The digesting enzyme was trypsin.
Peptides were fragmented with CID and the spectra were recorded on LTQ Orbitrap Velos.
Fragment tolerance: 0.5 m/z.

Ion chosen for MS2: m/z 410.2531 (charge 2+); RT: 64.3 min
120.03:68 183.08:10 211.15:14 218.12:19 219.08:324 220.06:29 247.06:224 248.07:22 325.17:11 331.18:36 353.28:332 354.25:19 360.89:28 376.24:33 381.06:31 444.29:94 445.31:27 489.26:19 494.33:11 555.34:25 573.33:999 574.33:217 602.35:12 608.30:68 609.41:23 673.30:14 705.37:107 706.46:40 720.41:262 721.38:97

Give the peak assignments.
Imm-F at 120.03, y2 at 218.12, a2 at 219.08, b2 at 247.06, y3 at 331.18, y6++ at 360.89, b3 at 376.24, y4 at 444.29, y4 M+1 at 445.31, b4 at 489.26, y5-H2O at 555.34, y5 at 573.33, y5 M+1 at 574.33, b5 at 602.35, y6 at 720.41, y6 M+1 at 721.38

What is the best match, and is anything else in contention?
#1 VFEILAK (0.99)

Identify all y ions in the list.
y2, y3, y4, y5 and y6.